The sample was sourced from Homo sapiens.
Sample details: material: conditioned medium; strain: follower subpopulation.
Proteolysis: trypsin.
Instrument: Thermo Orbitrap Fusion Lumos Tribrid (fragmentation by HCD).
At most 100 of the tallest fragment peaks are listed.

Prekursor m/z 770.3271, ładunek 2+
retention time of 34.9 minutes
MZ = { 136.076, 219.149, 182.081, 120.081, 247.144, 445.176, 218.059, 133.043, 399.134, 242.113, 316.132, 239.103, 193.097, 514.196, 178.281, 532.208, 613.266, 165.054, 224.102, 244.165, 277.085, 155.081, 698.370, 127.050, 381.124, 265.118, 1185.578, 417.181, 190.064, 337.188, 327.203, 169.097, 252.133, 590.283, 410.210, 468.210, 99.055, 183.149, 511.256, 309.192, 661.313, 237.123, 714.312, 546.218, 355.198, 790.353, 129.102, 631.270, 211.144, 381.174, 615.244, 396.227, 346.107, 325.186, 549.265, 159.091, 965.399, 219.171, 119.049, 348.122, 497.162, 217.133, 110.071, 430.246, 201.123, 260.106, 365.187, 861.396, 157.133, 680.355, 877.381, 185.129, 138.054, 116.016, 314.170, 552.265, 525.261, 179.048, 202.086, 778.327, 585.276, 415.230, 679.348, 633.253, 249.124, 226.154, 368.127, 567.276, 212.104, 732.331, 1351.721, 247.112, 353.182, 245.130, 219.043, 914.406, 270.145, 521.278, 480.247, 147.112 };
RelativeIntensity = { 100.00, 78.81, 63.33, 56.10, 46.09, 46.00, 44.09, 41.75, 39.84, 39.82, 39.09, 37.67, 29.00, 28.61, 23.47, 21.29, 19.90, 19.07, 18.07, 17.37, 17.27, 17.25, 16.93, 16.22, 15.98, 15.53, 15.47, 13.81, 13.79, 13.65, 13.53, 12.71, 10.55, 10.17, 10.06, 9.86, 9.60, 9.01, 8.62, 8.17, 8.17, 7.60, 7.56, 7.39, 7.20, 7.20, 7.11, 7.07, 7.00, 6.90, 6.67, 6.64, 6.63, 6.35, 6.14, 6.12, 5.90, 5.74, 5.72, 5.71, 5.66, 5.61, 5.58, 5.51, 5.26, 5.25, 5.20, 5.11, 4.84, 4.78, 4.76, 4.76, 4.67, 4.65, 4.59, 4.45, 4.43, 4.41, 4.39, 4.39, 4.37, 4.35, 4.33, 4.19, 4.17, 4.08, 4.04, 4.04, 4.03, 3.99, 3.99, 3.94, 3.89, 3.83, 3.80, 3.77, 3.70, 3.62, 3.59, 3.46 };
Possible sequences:
1) FVYTPAM(+15.99)ESVC(+57.02)GY (almost certain)
Precursor error: -1.6 ppm
Share of listed intensity explained: 47%
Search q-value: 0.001
Source protein: Metalloproteinase inhibitor 1 (TIMP1, P01033)
Species: Homo sapiens
Matched peaks: y1 = 182.081, y2 = 239.103, y3 = 399.134, b2 = 247.144, b3 = 410.210, b4 = 511.256, b6 = 679.348, y3-H2O = 381.124, y9-CH4SO = 965.399, a2 = 219.149, internal TPA-H2O = 252.133, internal TPA = 270.145, internal PAM(+15.99) = 316.132, internal AM(+15.99)E = 348.122, internal TPAM(+15.99) = 417.181, internal PAM(+15.99)E = 445.176, internal PAM(+15.99)ES = 532.208, Imm-F = 120.081, Imm-C(cam) = 133.043, Imm-Y = 136.076